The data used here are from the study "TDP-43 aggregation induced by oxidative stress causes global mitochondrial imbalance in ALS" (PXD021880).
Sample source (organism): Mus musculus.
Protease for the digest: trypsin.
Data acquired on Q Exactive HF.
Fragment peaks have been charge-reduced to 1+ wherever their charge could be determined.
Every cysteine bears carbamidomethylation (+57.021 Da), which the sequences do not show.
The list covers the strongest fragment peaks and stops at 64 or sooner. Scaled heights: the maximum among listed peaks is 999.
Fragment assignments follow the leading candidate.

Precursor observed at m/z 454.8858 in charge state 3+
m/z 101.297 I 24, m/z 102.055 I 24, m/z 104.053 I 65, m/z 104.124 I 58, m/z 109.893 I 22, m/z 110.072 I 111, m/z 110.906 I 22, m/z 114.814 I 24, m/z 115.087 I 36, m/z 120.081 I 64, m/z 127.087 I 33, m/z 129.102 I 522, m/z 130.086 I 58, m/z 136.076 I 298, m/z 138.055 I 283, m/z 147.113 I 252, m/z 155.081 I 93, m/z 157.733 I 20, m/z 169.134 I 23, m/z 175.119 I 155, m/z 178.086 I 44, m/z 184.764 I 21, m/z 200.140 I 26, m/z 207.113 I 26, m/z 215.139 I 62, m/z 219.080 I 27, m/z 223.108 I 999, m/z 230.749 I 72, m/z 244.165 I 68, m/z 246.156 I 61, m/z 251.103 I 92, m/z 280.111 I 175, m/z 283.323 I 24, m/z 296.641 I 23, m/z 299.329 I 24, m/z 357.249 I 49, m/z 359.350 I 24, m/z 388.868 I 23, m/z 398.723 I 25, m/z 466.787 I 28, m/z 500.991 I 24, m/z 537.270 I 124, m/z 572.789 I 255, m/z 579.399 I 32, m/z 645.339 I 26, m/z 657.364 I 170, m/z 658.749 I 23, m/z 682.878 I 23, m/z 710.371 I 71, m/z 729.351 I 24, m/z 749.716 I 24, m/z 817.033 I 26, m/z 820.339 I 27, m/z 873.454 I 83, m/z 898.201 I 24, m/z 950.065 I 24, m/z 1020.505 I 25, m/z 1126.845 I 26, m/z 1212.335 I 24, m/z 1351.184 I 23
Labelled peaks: 175.119 [y1]; 246.156 [y2]; 873.454 [y8]; 537.270 [y10++]; 572.789 [y11++]; 219.080 [b2]; 155.081 [b2-CH4SO]; 102.055 [imm. E]; 104.053 [imm. M]
Candidates:
1) AM[+15.9949]AAEAEAAREAR - 0.90
Chemical formula: C53H91N19O21S
Calculated monoisotopic mass: 1361.6358 Da
Share of listed intensity explained: 17%
Backbone bonds with an ion: 5 of 12
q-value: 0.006
Organism: Mus musculus